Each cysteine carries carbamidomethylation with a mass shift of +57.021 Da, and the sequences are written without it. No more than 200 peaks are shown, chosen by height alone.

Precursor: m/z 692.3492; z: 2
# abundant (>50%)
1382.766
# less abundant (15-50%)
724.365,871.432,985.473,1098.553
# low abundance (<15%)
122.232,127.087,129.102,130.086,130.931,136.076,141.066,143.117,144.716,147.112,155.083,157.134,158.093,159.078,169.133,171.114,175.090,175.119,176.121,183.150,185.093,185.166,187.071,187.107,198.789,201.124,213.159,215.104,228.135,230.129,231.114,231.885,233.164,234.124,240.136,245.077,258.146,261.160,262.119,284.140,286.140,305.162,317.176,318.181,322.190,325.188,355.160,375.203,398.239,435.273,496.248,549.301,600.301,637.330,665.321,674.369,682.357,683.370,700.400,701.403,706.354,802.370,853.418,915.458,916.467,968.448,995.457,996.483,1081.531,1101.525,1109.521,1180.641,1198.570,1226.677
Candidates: {"ADVLNFSSDIFR": "99%"}
Modifications: none
Molecular formula: C62H94N16O20
Monoisotopic mass: 1382.6830 Da
Precursor mass error: +0.6 ppm
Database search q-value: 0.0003
Protein match: CHK kinase-like domain-containing protein (g.7999, A0A1B6GBI2)
Precursor neutral mass: 1382.684 Da
Peptide ends: one end was not made by the enzyme
Stretches of unproven order: A1-D2, S8-D9
Labelled peaks: 158.093 is y(1)-NH3, 159.078 is a(2), 175.119 is y(1), 176.121 is y(1) isotope, 185.166 is int. VL-CO, 187.071 is b(2), 187.107 is int. DV-CO, 213.159 is int. VL, 215.104 is int. DV, 228.135 is int. LN, 233.164 is int. IF-CO, 234.124 is int. NF-CO, 258.146 is a(3), 261.160 is int. IF, 262.119 is int. NF, 286.140 is b(3), 305.162 is y(2)-NH3, 322.190 is y(2), 375.203 is int. LNF, 435.273 is y(3), 637.330 is y(5), 706.354 is y(6)-H2O, 724.365 is y(6), 853.418 is y(7)-H2O, 871.432 is y(7), 968.448 is y(8)-NH3, 985.473 is y(8), 1081.531 is y(9)-NH3, 1098.553 is y(9)

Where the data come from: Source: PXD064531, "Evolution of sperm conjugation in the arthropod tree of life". The peptides come from proteins digested with trypsin. Instrument for these spectra: Orbitrap Fusion Lumos.